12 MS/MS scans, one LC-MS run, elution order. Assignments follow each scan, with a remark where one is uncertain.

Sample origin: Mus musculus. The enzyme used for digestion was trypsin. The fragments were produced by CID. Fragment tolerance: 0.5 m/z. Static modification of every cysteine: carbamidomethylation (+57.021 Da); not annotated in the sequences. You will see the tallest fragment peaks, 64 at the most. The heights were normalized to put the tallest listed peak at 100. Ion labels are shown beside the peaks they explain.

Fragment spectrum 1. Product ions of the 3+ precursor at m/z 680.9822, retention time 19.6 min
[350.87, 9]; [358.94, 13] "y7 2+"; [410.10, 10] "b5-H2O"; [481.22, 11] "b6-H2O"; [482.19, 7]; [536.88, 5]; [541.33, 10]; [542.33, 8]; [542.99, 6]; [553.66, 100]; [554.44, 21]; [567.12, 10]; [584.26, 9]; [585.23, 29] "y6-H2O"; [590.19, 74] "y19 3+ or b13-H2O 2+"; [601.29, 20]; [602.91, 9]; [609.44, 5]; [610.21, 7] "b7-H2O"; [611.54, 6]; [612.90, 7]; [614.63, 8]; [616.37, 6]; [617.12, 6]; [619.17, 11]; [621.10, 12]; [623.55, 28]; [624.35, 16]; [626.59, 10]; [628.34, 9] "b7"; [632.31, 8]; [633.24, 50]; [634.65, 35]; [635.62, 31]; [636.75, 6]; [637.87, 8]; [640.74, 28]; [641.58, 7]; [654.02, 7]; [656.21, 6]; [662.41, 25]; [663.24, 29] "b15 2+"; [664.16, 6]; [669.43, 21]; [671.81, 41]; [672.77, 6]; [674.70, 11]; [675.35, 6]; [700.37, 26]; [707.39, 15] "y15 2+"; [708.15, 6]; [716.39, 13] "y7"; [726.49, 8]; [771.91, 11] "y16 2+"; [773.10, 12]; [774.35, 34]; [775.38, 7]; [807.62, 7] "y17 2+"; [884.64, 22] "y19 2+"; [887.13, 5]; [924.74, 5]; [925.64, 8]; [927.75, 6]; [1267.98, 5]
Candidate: EGSPGAEGSPGRDGAP[Oxidation]GAKGDR
Assignment confidence: 25%

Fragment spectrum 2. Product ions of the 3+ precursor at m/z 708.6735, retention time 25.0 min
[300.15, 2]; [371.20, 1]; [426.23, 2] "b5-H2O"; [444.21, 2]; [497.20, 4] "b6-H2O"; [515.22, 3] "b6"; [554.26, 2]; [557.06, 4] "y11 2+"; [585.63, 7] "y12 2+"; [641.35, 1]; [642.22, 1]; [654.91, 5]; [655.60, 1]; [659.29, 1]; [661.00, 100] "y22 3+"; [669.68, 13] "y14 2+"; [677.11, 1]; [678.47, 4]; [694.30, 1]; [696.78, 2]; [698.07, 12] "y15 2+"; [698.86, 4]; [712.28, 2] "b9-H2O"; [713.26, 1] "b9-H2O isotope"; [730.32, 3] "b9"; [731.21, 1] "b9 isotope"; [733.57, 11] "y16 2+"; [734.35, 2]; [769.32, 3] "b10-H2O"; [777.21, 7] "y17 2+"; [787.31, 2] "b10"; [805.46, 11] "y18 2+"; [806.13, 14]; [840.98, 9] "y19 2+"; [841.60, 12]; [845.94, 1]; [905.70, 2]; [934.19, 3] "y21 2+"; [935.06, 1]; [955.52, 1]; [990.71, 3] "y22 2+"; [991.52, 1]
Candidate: GSP[Oxidation]GEAGSAGPAGPP[Oxidation]GLRGSP[Oxidation]GSR
Assignment confidence: 65%

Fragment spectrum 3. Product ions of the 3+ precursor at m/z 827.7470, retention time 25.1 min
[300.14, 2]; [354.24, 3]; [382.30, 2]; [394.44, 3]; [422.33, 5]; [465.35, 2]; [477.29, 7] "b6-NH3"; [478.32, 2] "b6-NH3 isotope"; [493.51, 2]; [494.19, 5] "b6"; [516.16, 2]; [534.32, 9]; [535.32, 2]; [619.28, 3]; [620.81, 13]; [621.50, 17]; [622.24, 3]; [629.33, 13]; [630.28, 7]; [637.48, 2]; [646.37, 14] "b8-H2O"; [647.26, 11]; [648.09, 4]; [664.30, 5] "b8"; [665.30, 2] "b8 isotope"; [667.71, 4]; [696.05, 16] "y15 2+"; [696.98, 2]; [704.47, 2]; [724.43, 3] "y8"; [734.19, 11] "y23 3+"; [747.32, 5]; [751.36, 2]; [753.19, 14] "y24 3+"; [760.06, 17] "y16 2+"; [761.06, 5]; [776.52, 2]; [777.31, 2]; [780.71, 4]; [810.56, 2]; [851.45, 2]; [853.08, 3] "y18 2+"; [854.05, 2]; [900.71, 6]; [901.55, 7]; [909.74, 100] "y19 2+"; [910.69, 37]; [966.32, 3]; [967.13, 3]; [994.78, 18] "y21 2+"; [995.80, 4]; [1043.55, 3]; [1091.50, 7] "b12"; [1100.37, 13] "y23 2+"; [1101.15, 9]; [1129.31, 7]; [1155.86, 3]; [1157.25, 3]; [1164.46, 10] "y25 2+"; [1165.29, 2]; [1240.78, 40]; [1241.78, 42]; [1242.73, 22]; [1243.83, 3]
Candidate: GPAGPNGIP[Oxidation]GEKGPP[Oxidation]GERGGP[Oxidation]GPAGPR
Assignment confidence: 30%

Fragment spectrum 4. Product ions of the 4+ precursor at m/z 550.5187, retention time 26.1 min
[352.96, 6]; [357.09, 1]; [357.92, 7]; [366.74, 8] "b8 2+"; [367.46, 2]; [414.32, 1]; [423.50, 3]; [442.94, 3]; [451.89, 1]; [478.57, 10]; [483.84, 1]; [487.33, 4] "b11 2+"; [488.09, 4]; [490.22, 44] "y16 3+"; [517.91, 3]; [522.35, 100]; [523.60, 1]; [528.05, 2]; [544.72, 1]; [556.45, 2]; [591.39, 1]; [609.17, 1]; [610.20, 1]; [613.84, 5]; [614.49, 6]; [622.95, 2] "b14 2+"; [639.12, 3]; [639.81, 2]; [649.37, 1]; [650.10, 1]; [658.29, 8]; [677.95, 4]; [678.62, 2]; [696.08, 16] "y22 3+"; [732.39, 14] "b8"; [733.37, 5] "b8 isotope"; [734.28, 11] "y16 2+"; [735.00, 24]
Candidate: GGP[Oxidation]GSRGFP[Oxidation]GADGVAGPKGPSGER
Assignment confidence: 65%

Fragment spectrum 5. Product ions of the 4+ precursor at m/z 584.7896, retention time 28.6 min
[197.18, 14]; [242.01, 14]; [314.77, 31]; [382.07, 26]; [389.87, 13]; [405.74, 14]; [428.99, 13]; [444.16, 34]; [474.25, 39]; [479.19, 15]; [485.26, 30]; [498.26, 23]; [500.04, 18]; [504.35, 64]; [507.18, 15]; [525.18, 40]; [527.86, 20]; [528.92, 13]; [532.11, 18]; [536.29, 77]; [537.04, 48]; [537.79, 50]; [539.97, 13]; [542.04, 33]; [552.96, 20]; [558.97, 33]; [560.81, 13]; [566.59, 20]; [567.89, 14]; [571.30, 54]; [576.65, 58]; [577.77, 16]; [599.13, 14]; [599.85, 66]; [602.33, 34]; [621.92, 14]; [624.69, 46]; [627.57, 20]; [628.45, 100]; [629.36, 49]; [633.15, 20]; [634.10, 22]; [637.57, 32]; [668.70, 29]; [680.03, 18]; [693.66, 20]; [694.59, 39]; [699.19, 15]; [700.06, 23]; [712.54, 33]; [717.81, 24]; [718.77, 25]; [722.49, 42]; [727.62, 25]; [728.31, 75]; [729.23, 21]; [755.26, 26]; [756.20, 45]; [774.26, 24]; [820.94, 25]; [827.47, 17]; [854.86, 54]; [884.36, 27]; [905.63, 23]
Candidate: unidentified

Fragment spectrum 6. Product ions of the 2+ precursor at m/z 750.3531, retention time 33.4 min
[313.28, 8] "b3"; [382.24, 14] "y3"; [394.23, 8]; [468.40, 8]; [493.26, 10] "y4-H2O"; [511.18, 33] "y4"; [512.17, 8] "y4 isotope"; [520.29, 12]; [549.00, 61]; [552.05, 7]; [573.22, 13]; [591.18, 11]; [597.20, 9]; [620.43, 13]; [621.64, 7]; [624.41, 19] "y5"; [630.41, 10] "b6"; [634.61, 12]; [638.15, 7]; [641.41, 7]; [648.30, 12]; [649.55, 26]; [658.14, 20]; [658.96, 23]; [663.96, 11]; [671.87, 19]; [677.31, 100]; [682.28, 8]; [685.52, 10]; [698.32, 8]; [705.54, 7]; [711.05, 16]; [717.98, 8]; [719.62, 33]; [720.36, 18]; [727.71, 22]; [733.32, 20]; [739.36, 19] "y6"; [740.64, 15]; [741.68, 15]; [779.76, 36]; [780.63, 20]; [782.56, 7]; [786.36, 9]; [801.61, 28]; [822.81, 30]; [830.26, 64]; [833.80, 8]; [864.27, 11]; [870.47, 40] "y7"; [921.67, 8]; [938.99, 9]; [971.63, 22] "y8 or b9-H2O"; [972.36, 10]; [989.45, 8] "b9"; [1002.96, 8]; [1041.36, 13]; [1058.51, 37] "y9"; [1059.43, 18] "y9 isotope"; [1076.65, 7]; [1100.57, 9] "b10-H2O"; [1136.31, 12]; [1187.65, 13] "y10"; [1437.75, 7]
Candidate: LAQESTMDIENDK[Label:13C(6)]
Assignment confidence: 99%
Calculated mass: 1498.6917 Da
Mass error: -0.0 ppm
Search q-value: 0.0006

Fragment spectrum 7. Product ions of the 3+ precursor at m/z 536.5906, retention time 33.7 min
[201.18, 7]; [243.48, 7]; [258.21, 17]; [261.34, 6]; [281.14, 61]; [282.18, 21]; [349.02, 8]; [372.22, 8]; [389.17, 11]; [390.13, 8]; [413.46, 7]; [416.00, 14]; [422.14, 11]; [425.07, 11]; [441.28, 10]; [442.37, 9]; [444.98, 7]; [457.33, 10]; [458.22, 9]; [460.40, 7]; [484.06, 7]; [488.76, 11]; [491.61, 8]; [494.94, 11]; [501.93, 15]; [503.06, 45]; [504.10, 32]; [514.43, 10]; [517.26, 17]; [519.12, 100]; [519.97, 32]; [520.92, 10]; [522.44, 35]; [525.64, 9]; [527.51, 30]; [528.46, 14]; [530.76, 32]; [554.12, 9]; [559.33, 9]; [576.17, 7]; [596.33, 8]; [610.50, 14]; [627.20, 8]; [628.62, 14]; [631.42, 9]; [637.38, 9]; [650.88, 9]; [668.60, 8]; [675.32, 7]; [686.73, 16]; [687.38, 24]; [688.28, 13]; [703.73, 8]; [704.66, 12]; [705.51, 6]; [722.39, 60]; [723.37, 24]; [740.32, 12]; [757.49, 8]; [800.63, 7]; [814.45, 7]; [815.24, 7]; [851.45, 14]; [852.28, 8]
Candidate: unidentified

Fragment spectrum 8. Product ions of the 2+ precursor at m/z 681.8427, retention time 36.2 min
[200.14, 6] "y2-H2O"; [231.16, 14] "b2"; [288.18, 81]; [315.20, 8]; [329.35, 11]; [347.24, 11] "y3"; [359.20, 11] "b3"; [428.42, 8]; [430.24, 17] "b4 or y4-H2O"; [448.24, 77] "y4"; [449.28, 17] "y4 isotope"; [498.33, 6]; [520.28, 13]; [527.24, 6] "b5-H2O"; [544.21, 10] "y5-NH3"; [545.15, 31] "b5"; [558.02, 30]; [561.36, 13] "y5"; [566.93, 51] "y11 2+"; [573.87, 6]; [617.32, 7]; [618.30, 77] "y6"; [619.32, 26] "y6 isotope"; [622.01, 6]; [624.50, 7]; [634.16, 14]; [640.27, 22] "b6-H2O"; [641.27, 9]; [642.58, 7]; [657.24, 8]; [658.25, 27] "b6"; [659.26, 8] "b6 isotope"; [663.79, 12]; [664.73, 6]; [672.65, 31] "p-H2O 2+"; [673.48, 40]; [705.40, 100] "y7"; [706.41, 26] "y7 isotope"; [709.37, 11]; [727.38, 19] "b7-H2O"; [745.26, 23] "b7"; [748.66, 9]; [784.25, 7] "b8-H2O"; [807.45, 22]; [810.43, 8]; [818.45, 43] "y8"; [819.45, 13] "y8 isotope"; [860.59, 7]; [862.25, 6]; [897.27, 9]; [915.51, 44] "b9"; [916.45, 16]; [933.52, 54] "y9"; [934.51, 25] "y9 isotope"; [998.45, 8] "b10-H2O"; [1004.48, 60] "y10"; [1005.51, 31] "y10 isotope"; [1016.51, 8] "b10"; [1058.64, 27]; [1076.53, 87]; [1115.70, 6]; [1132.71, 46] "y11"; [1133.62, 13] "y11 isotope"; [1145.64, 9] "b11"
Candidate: TEQADLSGITEAK
Assignment confidence: 99%
Calculated mass: 1361.6674 Da
Mass error: +2.5 ppm
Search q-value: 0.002

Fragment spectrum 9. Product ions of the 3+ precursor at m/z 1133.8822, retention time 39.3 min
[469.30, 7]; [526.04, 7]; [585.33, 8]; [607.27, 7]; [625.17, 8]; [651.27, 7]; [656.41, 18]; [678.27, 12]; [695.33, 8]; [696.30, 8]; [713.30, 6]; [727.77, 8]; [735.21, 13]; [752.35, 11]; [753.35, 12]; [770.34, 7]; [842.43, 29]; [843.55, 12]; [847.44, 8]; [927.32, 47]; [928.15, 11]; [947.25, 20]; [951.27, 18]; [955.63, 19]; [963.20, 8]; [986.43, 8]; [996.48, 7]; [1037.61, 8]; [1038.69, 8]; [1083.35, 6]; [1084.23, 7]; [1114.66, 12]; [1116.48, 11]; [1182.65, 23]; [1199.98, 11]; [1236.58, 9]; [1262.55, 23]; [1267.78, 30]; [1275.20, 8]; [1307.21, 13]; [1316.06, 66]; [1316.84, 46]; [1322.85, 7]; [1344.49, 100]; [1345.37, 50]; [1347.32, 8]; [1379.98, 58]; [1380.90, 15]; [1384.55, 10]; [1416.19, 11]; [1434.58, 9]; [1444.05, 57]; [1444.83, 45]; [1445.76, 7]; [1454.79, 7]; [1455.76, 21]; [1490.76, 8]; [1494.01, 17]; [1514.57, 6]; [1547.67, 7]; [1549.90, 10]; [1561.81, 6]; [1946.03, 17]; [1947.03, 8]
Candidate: no peptide assigned

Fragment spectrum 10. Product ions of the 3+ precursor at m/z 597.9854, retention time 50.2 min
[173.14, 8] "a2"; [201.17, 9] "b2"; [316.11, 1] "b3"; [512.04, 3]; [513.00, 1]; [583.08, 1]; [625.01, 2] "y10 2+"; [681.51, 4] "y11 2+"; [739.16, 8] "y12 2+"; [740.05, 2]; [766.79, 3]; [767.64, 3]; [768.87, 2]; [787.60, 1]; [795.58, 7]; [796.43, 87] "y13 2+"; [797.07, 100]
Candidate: SIDDLEDELYAQK[Label:13C(6)]LK[Label:13C(6)]
Assignment confidence: 90%
Calculated mass: 1790.9341 Da
Mass error: +0.2 ppm
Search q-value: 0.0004

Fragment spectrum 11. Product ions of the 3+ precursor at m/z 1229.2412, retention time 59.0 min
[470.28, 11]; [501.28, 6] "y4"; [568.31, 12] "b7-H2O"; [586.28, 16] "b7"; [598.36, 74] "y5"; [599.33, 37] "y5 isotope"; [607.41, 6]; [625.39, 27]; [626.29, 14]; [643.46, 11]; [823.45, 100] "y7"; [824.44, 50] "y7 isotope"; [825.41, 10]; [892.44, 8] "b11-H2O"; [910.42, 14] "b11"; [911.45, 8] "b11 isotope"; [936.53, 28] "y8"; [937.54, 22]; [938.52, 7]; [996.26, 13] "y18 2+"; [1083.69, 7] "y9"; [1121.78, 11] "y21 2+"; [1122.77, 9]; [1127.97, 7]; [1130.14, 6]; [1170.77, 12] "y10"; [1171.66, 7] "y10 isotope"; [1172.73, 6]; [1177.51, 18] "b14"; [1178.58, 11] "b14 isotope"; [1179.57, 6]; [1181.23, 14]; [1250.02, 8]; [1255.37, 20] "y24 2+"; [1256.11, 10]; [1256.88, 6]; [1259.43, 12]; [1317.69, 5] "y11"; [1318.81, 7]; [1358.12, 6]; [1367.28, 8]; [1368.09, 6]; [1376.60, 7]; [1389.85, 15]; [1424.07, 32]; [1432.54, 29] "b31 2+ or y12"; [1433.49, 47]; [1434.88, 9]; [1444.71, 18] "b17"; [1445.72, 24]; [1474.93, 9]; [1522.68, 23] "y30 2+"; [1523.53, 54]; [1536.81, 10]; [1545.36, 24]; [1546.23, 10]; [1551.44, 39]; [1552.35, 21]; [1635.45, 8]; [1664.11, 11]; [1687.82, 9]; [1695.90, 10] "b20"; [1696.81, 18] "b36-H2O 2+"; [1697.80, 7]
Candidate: TGDSGPAGP[Oxidation]PGPP[Oxidation]GPP[Oxidation]GPPGPPSGGYDFSFLPQPPQEK
Assignment confidence: 20%
Other contenders: TGDSGPAGPP[Oxidation]GPP[Oxidation]GP[Oxidation]PGPPGPPSGGYDFSFLPQPPQEK 15%
The fragments leave the site open.

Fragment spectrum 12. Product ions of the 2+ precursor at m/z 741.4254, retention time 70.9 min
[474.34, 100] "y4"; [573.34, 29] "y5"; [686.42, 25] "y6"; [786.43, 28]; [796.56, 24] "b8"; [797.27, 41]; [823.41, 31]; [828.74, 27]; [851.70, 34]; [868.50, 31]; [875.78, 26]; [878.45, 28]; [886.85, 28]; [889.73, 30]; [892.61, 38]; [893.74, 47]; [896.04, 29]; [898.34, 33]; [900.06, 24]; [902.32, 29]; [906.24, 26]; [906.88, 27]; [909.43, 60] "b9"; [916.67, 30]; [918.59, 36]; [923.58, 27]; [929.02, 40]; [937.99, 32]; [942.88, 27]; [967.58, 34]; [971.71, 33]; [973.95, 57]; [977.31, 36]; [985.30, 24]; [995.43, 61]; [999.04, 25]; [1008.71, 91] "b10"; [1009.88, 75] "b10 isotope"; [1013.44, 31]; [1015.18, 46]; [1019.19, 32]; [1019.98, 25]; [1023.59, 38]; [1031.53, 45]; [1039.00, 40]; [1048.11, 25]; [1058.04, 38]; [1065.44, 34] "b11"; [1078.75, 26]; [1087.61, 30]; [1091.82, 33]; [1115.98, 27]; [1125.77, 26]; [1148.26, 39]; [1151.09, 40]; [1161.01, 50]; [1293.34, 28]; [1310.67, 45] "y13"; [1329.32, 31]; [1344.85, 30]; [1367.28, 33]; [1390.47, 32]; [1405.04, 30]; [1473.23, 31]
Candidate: [Carbamyl]-QAGAQALILVGLER
Assignment confidence: 35%